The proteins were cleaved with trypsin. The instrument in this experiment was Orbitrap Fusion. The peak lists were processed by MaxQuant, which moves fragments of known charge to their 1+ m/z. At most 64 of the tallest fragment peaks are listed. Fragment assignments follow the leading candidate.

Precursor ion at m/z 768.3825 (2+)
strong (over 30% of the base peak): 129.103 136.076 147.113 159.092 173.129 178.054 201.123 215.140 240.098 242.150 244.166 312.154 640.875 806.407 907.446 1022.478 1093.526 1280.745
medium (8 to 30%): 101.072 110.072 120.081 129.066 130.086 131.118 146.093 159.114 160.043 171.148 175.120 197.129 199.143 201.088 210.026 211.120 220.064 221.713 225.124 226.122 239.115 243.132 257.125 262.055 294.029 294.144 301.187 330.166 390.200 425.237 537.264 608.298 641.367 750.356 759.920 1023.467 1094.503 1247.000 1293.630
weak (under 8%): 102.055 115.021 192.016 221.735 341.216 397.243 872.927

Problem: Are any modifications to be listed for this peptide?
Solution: No, nothing to report.

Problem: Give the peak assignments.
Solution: 147.113 -> y1, 390.200 -> y4, 537.264 -> y5, 608.298 -> y6, 806.407 -> y8, 907.446 -> y9, 1022.478 -> y10, 1093.526 -> y11, 1293.630 -> y13, 243.132 -> b2, 330.166 -> b3, 129.103 -> y1-H2O, 130.086 -> y1-NH3, 225.124 -> b2-H2O, 312.154 -> b3-H2O, 425.237 -> b4-H2O, 102.055 -> a1, 215.140 -> a2, 120.081 -> immonium F

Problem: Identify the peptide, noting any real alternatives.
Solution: EISLADTPTAFGGEK, firm, 99%

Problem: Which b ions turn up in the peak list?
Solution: b2 and b3.

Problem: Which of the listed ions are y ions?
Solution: y1, y4, y5, y6, y8, y9, y10, y11 and y13.